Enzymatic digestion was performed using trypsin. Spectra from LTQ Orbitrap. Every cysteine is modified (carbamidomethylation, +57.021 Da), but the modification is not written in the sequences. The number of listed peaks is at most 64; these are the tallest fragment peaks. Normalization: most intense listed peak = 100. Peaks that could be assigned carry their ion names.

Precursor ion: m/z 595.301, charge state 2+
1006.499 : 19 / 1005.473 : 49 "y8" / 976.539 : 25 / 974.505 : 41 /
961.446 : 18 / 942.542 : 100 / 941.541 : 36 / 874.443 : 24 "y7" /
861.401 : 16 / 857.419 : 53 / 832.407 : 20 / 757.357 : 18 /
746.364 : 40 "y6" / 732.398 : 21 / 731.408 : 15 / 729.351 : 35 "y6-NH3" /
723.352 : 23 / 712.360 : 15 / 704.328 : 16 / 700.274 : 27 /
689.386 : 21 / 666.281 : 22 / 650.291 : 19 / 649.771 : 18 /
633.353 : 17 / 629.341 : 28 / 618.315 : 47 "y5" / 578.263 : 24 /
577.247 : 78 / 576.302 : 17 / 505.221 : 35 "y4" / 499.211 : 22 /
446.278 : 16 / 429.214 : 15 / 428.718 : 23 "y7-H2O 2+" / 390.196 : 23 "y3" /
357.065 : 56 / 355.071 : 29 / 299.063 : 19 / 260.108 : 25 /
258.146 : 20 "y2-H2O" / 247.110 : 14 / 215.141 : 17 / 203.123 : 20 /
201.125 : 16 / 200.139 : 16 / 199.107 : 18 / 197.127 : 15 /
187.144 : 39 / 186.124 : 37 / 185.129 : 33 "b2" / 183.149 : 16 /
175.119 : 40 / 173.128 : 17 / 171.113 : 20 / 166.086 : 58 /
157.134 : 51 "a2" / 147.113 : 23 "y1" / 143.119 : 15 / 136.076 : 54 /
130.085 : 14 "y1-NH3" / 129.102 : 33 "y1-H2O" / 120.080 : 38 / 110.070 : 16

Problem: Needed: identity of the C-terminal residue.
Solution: Lysine [K].

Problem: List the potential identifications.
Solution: ALMQQLDNEK, 0.99

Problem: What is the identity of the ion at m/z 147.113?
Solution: m/z 147.113, ion y1, the last residue (K), charge 1+.

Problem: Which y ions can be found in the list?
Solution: y1, y3, y4, y5, y6, y7 and y8.